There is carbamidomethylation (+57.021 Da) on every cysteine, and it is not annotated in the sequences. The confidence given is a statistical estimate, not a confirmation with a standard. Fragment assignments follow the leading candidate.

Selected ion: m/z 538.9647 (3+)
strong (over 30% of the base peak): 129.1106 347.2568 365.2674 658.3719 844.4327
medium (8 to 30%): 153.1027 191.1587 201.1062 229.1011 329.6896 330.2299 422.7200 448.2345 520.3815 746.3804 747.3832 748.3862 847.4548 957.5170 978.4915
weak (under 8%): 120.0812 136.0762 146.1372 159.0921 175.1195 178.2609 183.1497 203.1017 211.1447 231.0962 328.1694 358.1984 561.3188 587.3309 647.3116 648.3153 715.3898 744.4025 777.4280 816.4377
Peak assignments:
- 175.1195: y1
- 448.2345: y4
- 561.3188: y5
- 658.3719: y6
- 329.6896: y6^2+
- 587.3309: b5
- 715.3898: b6
- 358.1984: b6^2+
- 844.4327: b7
- 422.7200: b7^2+
- 957.5170: b8
- 816.4377: a7
- 136.0762: imm(Y)
Sequence: RPIGYQELPIAAMR
Confidence: confident
PTMs: none
Molecular formula: C72H119N21O19S
Calculated mass: 1613.8712 Da
Matched intensity: 31%
From protein: Hypothetical conserved protein (RHE_CH02553, Q2K759)
Location: 226-239
Protein's organism: Rhizobium etli

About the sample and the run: Source species: Rhizobium etli CFN 42. Experimental condition: strain: CFN42; material: free-living cells; setting: free-living culture; time: 6 h growth; medium: minimal medium with ammonium chloride and succinate. The enzyme used for digestion was trypsin. MS2 spectra: HCD, acquired on LTQ.